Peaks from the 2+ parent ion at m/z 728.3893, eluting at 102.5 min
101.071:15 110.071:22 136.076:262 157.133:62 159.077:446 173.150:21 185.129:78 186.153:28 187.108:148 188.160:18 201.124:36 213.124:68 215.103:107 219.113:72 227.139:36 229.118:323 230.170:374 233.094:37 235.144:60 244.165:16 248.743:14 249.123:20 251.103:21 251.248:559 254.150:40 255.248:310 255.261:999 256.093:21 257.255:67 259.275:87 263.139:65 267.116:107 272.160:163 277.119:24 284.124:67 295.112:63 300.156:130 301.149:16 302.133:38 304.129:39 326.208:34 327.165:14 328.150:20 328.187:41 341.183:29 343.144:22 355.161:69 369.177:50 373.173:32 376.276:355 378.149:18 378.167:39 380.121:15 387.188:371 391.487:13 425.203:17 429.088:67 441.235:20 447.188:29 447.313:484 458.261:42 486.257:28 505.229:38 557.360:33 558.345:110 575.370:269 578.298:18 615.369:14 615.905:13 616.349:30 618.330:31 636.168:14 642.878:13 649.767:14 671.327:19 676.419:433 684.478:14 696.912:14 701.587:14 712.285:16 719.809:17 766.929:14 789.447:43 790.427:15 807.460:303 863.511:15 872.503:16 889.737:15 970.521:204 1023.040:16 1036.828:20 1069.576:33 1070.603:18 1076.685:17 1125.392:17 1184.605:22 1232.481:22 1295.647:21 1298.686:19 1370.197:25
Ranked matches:
1) SAIDVYMTQAK(tmt) (prob. 99%)
Molecular formula: C61[13C]4H107N14[15N]O20S
Mass error: -0.1 ppm
Share of listed intensity explained: 61%
Protein match: Apolipoprotein A-Ib (A0A3Q2D4Y7)
Observed mass: 1454.764 Da
Ion assignments: y1 +K(tmt) 376.28; y2 +A 447.31; y3 +Q 575.37; y4 +T 676.42; y5 +M 807.46; y6 +Y 970.52; b2 +SA 159.08; b3 +I 272.16; b4 +D 387.19; b5 +V 486.26; y3-H2O 557.36; y3-NH3 558.35; y5-H2O 789.45; y5-NH3 790.43; b3-H2O 254.15; b4-H2O 369.18; a3 244.17; a5 458.26; internal-AI-CO 157.13; internal-AI 185.13; internal-DV-CO 187.11; internal-ID-CO 201.12; internal-DV 215.10; internal-ID 229.12; internal-MT 233.09; internal-VY-CO 235.14; internal-VY 263.14; internal-YM-CO 267.12; internal-YM 295.11; internal-AID 300.16; internal-TQA 301.15; internal-IDV 328.19; internal-DVY 378.17; immonium Q 101.07; immonium Y 136.08; whole tag 230.17

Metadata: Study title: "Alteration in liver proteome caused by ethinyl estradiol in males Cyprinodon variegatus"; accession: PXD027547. The origin of the sample is Cyprinodon variegatus. Recorded for this sample: run type: fraction series; material: liver; sex: male; TMT mix: 5 ethinyl estradiol 100 ng/L pools and 5 solvent control (DMSO) pools; time: 7 days exposure. Digestion was done with trypsin. The experiment used LTQ Orbitrap Elite as its mass spectrometer.